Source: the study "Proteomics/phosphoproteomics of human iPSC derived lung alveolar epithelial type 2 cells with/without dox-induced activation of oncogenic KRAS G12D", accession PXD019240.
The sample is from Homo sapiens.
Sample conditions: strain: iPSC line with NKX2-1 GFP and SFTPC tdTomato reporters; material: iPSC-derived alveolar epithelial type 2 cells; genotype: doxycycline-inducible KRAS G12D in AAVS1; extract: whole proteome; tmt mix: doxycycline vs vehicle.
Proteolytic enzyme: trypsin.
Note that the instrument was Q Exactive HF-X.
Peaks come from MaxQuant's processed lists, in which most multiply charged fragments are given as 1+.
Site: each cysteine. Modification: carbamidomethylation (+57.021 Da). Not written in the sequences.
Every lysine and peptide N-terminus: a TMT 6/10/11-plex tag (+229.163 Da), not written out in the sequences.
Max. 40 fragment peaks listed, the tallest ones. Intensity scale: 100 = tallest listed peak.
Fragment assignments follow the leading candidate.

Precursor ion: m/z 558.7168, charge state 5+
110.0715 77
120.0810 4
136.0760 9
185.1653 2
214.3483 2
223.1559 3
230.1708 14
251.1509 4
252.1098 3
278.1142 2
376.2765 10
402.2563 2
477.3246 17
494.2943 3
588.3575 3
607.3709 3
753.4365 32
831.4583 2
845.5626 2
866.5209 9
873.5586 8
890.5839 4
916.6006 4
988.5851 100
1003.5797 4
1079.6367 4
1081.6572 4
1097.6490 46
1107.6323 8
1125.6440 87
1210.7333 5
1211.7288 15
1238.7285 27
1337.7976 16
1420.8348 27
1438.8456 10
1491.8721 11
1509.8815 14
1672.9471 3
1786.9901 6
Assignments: y1 +K = 376.2765, y2 +T = 477.3246, y4 +FE = 753.4365, y5 +L = 866.5209, y6 +H = 1003.5797, b2 +TA = 402.2563, b4 +NK = 873.5586, b5 +D = 988.5851, b6 +H = 1125.6440, b7 +L = 1238.7285, b8 +V = 1337.7976, b9 +T = 1438.8456, b10 +A = 1509.8815, b11 +Y = 1672.9471, b12 +N = 1786.9901, y3-H2O = 588.3575, b6-H2O = 1107.6323, b9-H2O = 1420.8348, b10-H2O = 1491.8721, a4 = 845.5626, a6 = 1097.6490, a7 = 1210.7333, int HL-CO = 223.1559, int HL = 251.1509, int NH = 252.1098, int YN = 278.1142, immonium H = 110.0715, immonium F = 120.0810, immonium Y = 136.0760, cleaved tag = 230.1708
Peptide call: TANKDHLVTAYNHLFETK
Probability: 99%
Also possible: none
Mods: only the fixed ones
Theoretical neutral mass: 2788.5480 Da
Backbone bonds with an ion: 14 of 17
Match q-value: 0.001
Species: Homo sapiens
Observed mass: 2788.548 Da
Stretches of unproven order: T1-A2, N3-K4, F15-E16